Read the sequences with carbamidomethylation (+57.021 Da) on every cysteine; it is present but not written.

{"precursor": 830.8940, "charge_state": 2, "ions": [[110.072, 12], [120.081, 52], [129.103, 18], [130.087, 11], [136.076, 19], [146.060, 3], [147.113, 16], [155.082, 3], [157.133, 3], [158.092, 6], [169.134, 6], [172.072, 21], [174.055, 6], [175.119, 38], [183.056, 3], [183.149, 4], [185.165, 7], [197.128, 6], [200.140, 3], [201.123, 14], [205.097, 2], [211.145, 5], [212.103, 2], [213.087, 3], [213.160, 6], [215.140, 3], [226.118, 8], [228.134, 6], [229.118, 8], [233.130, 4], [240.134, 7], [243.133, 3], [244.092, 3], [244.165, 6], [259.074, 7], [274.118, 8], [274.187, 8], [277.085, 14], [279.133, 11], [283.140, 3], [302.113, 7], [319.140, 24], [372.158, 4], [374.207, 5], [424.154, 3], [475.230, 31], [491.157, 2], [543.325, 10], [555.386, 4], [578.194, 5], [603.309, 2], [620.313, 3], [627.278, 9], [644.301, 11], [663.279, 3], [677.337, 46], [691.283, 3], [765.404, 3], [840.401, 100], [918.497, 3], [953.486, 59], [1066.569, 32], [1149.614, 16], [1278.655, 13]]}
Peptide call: NGFEM[Oxidation]LIYGGAW[Dioxidation]VR
Est. probability: 90%
Modified residues: oxidation on M5 and dioxidation on W12
Calculated monoisotopic mass: 1659.7715 Da
Order taken from the database: N1-G2, E4-M5, G10-W12
Fragment annotation: 120.081 -> imm F; 136.076 -> imm Y; 158.092 -> y1-NH3+; 172.072 -> b2+; 175.119 -> y1+; 205.097 -> internal-GF; 259.074 -> internal-EM[Oxidation]-H2O; 274.187 -> y2+; 277.085 -> internal-EM[Oxidation]; 302.113 -> b3-NH3+; 319.140 -> b3+; 424.154 -> internal-FEM[Oxidation]; 475.230 -> y3-NH3+; 578.194 -> b5-NH3+; 620.313 -> y5+; 644.301 -> b6-CH4SO+; 677.337 -> y6+; 691.283 -> b6-NH3+; 840.401 -> y7+; 953.486 -> y8+; 1066.569 -> y9+; 1149.614 -> y10-CH4SO+; 1278.655 -> y11-CH4SO+

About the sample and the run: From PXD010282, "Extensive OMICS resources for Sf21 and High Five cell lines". The study's record names Spodoptera frugiperda and Trichoplusia ni. Experimental condition: strain: Sf21; material: cells; extract: tryptic peptides, high pH reversed-phase prefractionated; method: MaxQuant Andromeda peak list, HCD FTMS. Digestion enzyme: trypsin. Fragments with a clear isotope pattern were recalculated as singly charged ions.